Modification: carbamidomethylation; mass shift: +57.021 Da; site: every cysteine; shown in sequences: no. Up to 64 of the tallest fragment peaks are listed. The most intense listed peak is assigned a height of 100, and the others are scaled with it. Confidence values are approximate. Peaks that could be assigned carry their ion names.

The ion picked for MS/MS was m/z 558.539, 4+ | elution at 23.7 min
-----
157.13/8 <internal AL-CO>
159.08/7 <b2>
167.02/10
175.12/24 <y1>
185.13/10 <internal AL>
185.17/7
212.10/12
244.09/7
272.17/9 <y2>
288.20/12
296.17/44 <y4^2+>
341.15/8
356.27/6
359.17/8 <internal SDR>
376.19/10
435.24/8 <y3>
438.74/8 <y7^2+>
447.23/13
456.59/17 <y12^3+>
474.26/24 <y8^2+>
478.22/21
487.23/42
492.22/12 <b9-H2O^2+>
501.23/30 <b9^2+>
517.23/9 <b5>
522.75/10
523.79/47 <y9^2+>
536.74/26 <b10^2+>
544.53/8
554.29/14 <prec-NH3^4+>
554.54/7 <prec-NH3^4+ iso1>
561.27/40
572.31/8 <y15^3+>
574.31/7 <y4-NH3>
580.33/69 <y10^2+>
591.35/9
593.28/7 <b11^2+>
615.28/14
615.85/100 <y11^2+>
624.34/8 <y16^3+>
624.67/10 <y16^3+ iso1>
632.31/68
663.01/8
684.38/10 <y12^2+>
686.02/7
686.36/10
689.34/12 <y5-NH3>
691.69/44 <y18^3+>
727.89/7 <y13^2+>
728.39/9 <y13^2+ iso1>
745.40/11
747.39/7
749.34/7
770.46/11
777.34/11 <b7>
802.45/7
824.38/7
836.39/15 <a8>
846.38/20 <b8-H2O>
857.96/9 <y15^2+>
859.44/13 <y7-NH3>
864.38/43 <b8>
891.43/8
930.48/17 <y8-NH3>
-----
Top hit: GTSDRPYSHALVAGIDRYPR, very high
PTMs: none | Chemical formula: C97H151N31O30 | Theoretical neutral mass: 2230.1243 Da | Matched intensity: 66% | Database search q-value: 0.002 | Protein match: Large ribosomal subunit protein eL27 (Rpl27, P61358) | Protein positions: 32-51 | Protein's organism: Mus musculus | Neutral mass: 2230.127 Da | Order not fixed by the main ion series: G1-T2, S3-D4, P6-Y7, G14-D16

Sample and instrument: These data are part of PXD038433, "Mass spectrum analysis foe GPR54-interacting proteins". Species of origin: Mus musculus. Anti-Gpr54 co-IP from RAW264.7 whole-cell lysates; on-bead urea/DTT/iodoacetamide, trypsin digestion; nanoLC C18 (15 cm MagicC18) 100 min acetonitrile gradient; Q Exactive data-dependent top-10 MS/MS; Proteome Discoverer label-free search. The sample: strain: RAW264.7; material: macrophage cell line whole-cell lysate; time: 20 minutes; extract: anti-Gpr54 immunoprecipitation, on-bead tryptic digest. Proteolytic enzyme: trypsin. The measurements used Q Exactive as the mass spectrometer and HCD for fragmentation.